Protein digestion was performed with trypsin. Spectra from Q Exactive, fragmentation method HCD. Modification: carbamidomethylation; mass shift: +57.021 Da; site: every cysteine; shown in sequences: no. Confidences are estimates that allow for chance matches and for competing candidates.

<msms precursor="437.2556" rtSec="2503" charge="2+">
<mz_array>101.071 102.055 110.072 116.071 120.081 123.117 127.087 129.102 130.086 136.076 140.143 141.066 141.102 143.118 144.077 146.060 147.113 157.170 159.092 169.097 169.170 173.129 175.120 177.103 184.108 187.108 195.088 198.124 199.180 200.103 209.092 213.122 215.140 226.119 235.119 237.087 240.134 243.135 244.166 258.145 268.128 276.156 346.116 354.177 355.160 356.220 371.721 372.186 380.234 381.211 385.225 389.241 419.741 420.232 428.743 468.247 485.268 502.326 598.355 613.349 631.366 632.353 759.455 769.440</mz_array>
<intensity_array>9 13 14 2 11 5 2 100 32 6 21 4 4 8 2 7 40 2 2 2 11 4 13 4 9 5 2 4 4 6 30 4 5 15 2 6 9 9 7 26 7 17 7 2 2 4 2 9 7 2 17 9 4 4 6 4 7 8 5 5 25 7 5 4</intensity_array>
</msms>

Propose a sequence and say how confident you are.
KQDLLEK - 85%

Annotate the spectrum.
| m/z | ion |
|---|---|
| 101.071 | Q immonium |
| 102.055 | E immonium |
| 129.102 | y1-H2O |
| 130.086 | y1-NH3 |
| 147.113 | y1 |
| 240.134 | b2-NH3 |
| 243.135 | b4++ |
| 258.145 | y2-H2O |
| 276.156 | y2 |
| 354.177 | b3-H2O |
| 355.160 | b3-NH3 |
| 356.220 | int(LLE) |
| 372.186 | b3 |
| 389.241 | y3 |
| 428.743 | parent-NH3++ |
| 468.247 | b4-NH3 |
| 485.268 | b4 |
| 502.326 | y4 |
| 598.355 | b5 |

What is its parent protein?
Fibrous sheath-interacting protein 2 (FSIP2, Q5CZC0), residues 291 to 297.

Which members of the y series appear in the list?
y1, y2, y3 and y4.

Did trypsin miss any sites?
Total missed: 1 (after K1).

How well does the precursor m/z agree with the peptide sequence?
The m/z calculates to 437.2556, so the error is -0.1 ppm.